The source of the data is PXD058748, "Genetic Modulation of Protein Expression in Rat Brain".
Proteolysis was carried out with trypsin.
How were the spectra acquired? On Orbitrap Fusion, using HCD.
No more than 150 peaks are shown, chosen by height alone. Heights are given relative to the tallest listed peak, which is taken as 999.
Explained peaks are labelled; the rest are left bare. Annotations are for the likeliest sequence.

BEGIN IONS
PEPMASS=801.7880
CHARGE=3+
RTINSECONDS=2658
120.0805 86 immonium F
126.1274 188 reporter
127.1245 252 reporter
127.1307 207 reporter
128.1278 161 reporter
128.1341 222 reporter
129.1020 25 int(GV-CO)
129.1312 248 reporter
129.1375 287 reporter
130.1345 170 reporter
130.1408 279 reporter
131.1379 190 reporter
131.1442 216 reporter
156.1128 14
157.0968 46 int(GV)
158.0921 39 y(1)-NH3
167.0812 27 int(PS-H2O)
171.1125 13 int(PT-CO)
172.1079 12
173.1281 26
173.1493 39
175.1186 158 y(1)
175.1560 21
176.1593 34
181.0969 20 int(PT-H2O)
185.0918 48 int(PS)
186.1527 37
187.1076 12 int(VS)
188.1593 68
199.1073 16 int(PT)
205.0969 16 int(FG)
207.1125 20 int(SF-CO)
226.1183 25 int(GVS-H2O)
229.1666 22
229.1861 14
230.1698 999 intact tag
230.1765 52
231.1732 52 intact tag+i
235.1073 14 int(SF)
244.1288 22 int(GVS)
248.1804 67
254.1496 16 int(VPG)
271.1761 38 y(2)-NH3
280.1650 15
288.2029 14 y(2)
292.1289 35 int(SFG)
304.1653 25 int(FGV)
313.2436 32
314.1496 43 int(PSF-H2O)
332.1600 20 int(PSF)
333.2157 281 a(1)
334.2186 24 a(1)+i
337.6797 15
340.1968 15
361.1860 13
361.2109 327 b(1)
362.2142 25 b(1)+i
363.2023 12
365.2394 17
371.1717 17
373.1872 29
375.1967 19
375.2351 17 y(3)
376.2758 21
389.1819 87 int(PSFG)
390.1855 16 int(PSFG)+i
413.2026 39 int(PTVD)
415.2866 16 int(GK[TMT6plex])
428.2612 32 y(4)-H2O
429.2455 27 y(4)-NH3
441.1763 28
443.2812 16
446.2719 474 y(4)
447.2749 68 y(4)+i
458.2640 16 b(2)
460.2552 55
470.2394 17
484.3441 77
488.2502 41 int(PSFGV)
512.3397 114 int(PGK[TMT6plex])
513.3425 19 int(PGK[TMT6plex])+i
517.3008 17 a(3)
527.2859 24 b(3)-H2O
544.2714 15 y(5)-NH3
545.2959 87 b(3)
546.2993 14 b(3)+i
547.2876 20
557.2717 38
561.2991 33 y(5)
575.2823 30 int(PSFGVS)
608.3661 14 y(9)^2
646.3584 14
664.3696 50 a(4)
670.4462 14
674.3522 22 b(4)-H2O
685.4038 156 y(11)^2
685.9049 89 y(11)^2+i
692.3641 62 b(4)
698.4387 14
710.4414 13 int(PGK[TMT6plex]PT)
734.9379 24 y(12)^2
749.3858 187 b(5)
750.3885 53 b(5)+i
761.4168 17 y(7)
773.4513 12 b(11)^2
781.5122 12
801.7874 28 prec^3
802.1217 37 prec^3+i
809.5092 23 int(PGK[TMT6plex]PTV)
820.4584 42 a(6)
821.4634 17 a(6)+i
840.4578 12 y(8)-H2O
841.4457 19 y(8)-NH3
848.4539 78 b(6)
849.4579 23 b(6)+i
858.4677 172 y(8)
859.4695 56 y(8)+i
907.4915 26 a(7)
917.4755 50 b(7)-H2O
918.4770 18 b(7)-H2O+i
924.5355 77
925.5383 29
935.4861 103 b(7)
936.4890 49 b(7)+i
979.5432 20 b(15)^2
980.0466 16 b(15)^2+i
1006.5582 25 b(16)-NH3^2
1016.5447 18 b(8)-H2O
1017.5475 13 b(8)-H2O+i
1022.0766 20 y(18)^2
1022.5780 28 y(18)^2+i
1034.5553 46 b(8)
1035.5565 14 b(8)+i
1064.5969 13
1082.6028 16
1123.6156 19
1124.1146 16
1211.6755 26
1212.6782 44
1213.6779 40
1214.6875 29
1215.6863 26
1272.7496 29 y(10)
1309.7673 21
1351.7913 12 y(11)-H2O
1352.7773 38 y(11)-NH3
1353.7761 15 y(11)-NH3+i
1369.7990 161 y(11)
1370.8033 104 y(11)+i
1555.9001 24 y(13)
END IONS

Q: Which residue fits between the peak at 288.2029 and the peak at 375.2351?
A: The peaks are 87.0322 apart, matching serine (S) with residue mass 87.0320.

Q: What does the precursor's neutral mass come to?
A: In daltons, 2402.342, from (m/z − 1.00728) × 3.

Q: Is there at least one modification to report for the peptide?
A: Yes. Present: a TMT 6/10/11-plex tag on the N-terminus and a TMT 6/10/11-plex tag on K11.

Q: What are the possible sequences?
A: [TMT6plex]-MPSFGVSVPGK[TMT6plex]PTVDASLR
Match confidence: 99%

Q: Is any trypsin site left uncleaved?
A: None.